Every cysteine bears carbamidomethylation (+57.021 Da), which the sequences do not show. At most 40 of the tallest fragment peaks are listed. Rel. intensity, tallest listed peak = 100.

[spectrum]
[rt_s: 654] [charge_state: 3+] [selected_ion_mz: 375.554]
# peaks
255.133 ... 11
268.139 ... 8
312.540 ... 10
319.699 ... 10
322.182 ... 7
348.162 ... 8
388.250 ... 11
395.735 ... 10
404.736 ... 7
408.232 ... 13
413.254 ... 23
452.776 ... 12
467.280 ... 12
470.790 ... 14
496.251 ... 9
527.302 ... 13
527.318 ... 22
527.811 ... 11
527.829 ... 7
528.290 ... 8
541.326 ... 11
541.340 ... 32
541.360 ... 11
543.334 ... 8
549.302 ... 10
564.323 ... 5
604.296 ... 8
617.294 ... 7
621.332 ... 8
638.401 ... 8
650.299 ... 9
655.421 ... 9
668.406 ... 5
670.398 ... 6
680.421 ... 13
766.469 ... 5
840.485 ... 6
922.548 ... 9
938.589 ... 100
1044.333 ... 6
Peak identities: {"y7-NH3²⁺": 404.736, "y7²⁺": 413.254, "y9²⁺": 527.318, "y5": 541.340, "y6-NH3": 680.421, "y8": 938.589}
Peptide candidates:
1) ADLQRPLVGR | fairly high, 90%
Elemental formula: C48H85N17O14
Monoisotopic mass: 1123.6462 Da
Bonds covered: 4 of 9
Measured neutral mass: 1123.640 Da

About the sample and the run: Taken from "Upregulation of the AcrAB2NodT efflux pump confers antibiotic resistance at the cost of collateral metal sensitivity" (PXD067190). The origin of the sample is Caulobacter vibrioides. Sample details: material: whole cells (total protein fraction). For digestion, trypsin was used. Run on timsTOF Pro.